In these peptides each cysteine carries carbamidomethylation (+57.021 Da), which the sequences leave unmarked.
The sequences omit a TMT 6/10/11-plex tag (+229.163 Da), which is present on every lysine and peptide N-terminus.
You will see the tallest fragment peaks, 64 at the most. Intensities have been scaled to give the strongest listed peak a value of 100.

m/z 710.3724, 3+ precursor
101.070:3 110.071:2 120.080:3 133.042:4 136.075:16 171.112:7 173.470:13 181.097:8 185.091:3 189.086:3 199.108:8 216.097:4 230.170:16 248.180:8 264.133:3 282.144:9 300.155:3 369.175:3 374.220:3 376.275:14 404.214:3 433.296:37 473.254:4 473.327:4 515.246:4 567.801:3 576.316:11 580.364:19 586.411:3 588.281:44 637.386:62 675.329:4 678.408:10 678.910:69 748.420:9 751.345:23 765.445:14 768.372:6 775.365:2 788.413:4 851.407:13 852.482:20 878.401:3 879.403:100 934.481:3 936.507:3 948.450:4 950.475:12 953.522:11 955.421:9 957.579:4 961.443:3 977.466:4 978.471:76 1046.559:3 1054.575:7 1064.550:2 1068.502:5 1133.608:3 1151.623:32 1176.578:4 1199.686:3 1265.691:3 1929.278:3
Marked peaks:
879.403 → b5+
978.471 → b6+
637.386 → y4+
588.281 → b3+
433.296 → y2+
1151.623 → y9+
751.345 → b4+
852.482 → y6+
580.364 → y3+
230.170 → whole tag
136.075 → imm. Y
376.275 → y1+
765.445 → y5+
851.407 → a5+
950.475 → a6+
953.522 → y7+
576.316 → y9++
748.420 → y5-NH3+
282.144 → internal PTT-H2O
199.108 → internal PT
181.097 → internal PT-H2O
171.112 → internal PT-CO
1054.575 → y8+
515.246 → internal PTTSQ
216.097 → internal SQ
473.254 → b2+
1176.578 → b8+
120.080 → imm. F
961.443 → b6-NH3+
567.801 → y9-NH3++
1133.608 → y9-H2O+
189.086 → internal TS
300.155 → internal PTT
101.070 → imm. Q
Assignment: NEDYQVPTTSQGFGK - very likely
Modifications: only the fixed ones; Formula: C88[13C]8H147N21[15N]2O31; Calculated mass: 2128.0842 Da; Mass error: +5.2 ppm; Protein match: Uncharacterized protein (CTHT_0035920, G0S727)

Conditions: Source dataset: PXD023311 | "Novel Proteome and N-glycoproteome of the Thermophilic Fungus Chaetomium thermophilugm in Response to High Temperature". Taxonomy: Thermochaetoides thermophila. Experimental condition: strain: CGMCC 3.17990; material: mycelium; medium: CCM medium; time: 3 days growth; temperature: 30, 50 and 55 °C mixed in one TMT set; fraction: 15. The proteins underwent trypsin digestion. For these measurements the instrument was Q Exactive Plus and fragmentation was done by HCD.